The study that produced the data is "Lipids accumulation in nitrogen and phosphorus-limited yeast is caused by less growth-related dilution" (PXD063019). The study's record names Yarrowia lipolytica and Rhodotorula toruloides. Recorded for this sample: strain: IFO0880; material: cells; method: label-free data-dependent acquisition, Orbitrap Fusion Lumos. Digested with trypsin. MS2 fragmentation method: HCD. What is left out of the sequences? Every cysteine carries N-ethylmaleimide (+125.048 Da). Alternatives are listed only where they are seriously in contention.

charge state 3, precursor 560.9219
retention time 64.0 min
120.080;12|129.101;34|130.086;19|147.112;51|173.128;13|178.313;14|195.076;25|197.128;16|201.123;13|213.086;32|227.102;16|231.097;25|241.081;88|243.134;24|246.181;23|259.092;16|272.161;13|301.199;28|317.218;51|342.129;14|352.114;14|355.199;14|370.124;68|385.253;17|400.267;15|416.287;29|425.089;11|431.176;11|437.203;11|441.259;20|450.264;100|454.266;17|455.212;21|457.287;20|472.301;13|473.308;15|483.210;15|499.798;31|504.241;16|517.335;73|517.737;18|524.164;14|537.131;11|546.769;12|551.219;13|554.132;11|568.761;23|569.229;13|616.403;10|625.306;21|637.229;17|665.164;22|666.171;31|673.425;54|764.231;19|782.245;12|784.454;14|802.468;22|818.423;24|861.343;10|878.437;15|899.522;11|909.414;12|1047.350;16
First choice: EEELEVPEGVTVAVK with an iron(III) ion in place of three protons (+52.911 Da); the site is not settled (prob. 0.90)
Measured neutral mass: 1679.744 Da
Marked peaks: y9++ = 450.264 | b2-H2O+ = 241.081 | y5+ = 517.335 | b3-H2O+ = 370.124 | y7+ = 673.425 | y1+ = 147.112 | y3+ = 317.218 | y1-H2O+ = 129.101 | y10++ = 499.798 | y4+ = 416.287 | a2+ = 231.097 | internal-EL = 243.134 | y2+ = 246.181 | y8+ = 802.468 | b5-H2O+ = 665.164 | y9-H2O++ = 441.259 | y1-NH3+ = 130.086 | b6-H2O+ = 764.231 | internal-VP = 197.128 | b2+ = 259.092 | b9-H2O+ = 1047.350 | internal-PE = 227.102 | b4-H2O+ = 483.210 | y8-H2O+ = 784.454 | internal-VT = 201.123 | internal-VT-CO = 173.128 | internal-TVA = 272.161 | b6+ = 782.245 | internal-ELE[+52.9115] = 425.089 | y9+ = 899.522 | internal-EELE[+52.9115] = 554.132 | y6+ = 616.403